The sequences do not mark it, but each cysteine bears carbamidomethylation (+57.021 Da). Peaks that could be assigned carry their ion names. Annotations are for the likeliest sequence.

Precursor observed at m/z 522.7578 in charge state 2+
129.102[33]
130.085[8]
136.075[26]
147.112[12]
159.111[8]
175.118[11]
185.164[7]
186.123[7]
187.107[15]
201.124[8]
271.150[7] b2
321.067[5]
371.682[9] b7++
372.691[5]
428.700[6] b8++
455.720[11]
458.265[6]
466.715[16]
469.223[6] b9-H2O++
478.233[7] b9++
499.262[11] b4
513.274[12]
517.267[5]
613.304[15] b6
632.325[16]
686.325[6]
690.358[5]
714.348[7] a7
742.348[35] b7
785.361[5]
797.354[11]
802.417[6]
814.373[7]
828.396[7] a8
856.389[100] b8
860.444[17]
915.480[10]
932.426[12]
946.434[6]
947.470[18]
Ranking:
  NRIDGGENVA (confidence 98%)
Molecular formula: C41H69N15O17 | Theoretical neutral mass: 1043.4996 Da | Mass error: +1.4 ppm | Intensity explained: 40% | Backbone bonds with an ion: 6 of 9 | Source protein: Histone deacetylase (hda-3, G5ECH0) | Position in protein: 456-465 | Protein's organism: Caenorhabditis elegans | Precursor neutral mass: 1043.501 Da | Residues the ladder does not order: N1-R2, I3-D4

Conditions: Sample origin: Caenorhabditis elegans. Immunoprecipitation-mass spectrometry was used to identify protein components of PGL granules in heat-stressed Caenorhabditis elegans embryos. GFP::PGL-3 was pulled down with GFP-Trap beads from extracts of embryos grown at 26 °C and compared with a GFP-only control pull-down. Sample conditions: material: embryos; treatment: heat stress (26 °C); extract: GFP-Trap immunoprecipitation. Protein cleavage by trypsin. Spectra were acquired by HCD fragmentation; the instrument was Orbitrap Exploris 480.